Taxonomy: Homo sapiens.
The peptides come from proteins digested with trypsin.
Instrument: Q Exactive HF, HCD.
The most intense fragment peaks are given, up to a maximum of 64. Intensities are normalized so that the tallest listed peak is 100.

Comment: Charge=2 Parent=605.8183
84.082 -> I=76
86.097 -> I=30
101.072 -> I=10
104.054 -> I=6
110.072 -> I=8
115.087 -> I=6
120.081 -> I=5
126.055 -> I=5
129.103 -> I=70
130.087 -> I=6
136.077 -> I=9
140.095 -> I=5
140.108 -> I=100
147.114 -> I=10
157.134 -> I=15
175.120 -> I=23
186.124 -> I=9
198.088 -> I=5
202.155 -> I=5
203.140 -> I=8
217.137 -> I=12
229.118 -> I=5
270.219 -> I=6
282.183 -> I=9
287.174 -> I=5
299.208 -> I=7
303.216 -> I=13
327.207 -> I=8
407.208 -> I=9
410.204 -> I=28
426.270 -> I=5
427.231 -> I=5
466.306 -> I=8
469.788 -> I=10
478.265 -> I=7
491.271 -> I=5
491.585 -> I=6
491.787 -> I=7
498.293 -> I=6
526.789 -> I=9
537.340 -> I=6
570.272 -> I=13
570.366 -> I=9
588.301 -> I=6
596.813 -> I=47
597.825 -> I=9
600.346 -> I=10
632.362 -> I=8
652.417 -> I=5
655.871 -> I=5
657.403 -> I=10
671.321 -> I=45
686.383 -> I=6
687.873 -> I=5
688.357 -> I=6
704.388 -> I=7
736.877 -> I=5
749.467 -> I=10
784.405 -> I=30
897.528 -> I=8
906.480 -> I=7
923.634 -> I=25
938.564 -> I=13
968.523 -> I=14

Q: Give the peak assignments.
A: 86.097: Imm-L/I | 101.072: a1 | 104.054: Imm-M | 136.077: Imm-Y | 175.120: y1 | 407.208: y3 | 410.204: b3-NH3 | 427.231: b3 | 570.272: y4 | 596.813: precursor-H2O²⁺ | 671.321: y5 | 784.405: y6 | 968.523: y7

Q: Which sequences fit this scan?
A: QNK[Propionyl]LTYTMR - strong

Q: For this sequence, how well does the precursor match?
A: We calculate m/z 605.8161, so the error is +3.7 ppm.

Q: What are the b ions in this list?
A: b3.

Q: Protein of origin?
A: U5 small nuclear ribonucleoprotein 40 kDa protein (SNRNP40, Q96DI7), residues 224 to 232.

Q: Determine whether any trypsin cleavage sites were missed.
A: Missed sites: 0.